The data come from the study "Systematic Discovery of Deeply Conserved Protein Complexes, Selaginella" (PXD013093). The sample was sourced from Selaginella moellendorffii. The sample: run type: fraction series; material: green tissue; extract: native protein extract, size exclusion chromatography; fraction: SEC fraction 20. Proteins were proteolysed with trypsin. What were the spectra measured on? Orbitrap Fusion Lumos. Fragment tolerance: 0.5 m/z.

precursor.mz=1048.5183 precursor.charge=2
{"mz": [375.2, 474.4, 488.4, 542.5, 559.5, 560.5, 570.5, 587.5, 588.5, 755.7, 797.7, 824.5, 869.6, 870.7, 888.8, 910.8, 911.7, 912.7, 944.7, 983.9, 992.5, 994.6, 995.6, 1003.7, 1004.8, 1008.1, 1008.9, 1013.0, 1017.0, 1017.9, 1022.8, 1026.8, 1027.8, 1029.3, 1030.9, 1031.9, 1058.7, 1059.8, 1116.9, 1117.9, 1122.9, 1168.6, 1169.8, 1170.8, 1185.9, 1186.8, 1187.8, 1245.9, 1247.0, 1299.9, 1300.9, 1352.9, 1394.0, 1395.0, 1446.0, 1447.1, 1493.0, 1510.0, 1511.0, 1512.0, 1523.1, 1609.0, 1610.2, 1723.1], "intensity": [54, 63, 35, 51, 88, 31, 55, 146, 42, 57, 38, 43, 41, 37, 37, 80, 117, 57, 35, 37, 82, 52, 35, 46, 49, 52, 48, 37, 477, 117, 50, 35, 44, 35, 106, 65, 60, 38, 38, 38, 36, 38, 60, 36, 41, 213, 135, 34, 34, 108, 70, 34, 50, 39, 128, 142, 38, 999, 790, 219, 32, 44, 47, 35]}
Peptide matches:
  LPYNVPLIQFSSWM(+15.99)GGDR 99%
PTMs: oxidation on M14 | Matched intensity: 59% | Backbone bonds with an ion: 9 of 17 | Precursor neutral mass: 2095.022 Da | Order not shown by the fragments: P2-Y3, P6-L7, S12-R18
Ion assignments:
  824.5 y7
  911.7 y8
  1058.7 y9
  1186.8 y10
  1299.9 y11
  1510.0 y13
  755.7 y13^2+
  1609.0 y14
  1723.1 y15
  992.5 y17^2+
  488.4 b4
  587.5 b5
  797.7 b7
  910.8 b8
  1185.9 b10
  1169.8 y10-NH3
  1493.0 y13-NH3
  570.5 b5-NH3
  559.5 a5
  588.5 b5 iso1
  912.7 y8 iso1
  1059.8 y9 iso1
  1170.8 y10-NH3 iso1
  1187.8 y10 iso1
  1300.9 y11 iso1
  1511.0 y13 iso1
  1610.2 y14 iso1